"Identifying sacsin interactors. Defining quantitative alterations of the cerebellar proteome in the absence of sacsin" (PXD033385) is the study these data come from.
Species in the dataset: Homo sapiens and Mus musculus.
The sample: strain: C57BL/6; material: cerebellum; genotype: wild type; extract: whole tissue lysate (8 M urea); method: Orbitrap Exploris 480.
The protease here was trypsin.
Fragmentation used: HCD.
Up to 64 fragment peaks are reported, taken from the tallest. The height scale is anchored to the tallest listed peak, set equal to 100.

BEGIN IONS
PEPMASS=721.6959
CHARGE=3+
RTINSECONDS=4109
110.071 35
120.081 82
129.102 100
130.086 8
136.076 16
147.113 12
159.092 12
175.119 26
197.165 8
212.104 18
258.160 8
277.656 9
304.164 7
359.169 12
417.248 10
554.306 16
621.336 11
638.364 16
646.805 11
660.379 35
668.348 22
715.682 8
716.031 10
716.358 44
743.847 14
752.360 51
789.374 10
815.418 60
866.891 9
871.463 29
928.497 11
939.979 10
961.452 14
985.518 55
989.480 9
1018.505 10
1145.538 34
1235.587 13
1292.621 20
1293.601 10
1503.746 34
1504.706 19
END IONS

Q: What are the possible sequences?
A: KLMSSLPNFC(+57.02)GIFNHLER (99%)

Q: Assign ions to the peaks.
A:
175.119: y1
304.164: y2
417.248: y3
554.306: y4
277.656: y4^2+
668.348: y5
815.418: y6
928.497: y7
985.518: y8
1145.538: y9
1292.621: y10
646.805: y10^2+
1503.746: y12
752.360: y12^2+
961.452: y16^2+
660.379: b6
871.463: b8
1235.587: b11
743.847: y12-NH3^2+
715.682: precursor-H2O^3+
716.031: precursor-NH3^3+
212.104: PN internal
359.169: PNF internal
110.071: Imm-H
120.081: Imm-F